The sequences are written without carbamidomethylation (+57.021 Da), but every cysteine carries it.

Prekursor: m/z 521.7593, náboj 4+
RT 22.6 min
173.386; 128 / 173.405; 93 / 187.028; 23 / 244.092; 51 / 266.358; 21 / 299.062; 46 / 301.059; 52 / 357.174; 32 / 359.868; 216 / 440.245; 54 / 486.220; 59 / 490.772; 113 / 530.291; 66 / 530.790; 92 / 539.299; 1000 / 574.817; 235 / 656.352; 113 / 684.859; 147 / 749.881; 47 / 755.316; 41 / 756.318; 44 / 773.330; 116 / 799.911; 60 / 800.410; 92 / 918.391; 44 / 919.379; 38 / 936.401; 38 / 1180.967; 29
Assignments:
y7++	440.245
y8++	490.772
y9++	539.299
y9+++	359.868
y10++	574.817
y11++	656.352
y12++	684.859
y14++	799.911
b2	244.092
b3	357.174
b4	486.220
b7	773.330
b8	936.401
y9-H2O++	530.291
y9-NH3++	530.790
b7-H2O	755.316
b8-H2O	918.391
y14++ M+1	800.410
Peptide candidates:
* NELETEGYAPTVSHQRPR (0.99)
Modified residues: none
Molecular formula: C88H138N28O31
Protein: Bifunctional (P)ppGpp synthase/hydrolase RelA (relA, A0A0D8FXI1)
Taxon: Ferrimicrobium acidiphilum
Neutral mass: 2083.008 Da
Order not shown by the fragments: N1-E2, T5-E6, V12-R18

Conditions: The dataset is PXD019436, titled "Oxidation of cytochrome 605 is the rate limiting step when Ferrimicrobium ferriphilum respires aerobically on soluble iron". The sample is from Ferrimicrobium acidiphilum DSM 19497. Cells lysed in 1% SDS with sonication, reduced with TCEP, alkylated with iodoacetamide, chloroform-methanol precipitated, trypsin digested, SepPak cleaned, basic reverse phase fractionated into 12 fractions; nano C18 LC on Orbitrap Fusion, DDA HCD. Sample details: run type: fraction series; strain: DSM 19497; material: cells; fraction: basic reverse phase fraction 05. enzyme=trypsin. Tandem mass spectra were obtained on Orbitrap Fusion by means of HCD fragmentation.